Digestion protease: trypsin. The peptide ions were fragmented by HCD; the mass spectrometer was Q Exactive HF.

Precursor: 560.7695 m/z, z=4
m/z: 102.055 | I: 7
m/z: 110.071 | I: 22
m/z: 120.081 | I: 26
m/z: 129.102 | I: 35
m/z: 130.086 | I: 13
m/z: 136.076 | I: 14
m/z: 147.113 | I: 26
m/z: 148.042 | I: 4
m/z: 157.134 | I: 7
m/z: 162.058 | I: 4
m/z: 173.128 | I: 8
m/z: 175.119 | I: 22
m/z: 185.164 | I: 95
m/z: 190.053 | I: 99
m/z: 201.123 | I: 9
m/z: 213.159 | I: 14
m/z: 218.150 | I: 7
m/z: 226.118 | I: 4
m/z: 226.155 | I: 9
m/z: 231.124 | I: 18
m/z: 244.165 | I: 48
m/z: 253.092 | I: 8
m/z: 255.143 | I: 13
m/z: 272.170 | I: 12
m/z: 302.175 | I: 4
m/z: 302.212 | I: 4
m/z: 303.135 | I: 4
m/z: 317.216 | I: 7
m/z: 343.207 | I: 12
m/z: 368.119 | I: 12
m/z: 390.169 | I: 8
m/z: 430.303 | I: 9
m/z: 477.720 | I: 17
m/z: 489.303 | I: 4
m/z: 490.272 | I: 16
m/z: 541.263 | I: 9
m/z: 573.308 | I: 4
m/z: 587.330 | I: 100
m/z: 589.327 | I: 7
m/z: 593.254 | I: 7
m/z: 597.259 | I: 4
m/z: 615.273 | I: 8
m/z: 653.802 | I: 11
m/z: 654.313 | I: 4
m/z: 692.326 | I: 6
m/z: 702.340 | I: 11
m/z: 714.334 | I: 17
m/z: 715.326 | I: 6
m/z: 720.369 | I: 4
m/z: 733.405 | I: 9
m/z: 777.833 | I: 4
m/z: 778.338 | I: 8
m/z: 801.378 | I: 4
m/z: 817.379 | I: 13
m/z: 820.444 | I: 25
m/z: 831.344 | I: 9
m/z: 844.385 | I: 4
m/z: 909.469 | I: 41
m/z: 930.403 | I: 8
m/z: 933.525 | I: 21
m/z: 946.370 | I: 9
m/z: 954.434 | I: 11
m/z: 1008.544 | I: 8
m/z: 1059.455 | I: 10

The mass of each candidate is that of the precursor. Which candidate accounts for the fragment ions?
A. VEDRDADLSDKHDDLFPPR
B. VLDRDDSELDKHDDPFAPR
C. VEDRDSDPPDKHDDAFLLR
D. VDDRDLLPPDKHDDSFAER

B fits best. b and y ions matched in the spectrum: 5 for A, 12 for B, 3 for C and 2 for D.

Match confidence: almost certain, 99%
Marked peaks: 175.12 y1 | 272.17 y2 | 343.21 y3 | 490.27 y4 | 587.33 y5 | 702.34 y6 | 817.38 y7 | 954.43 y8 | 477.72 y8^2 | 213.16 b2 | 714.33 b6 | 801.38 b7 | 930.40 b8 | 255.14 y2-NH3 | 185.16 a2 | 253.09 int. HD | 368.12 int. HDD | 102.06 immonium E | 110.07 immonium H | 120.08 immonium F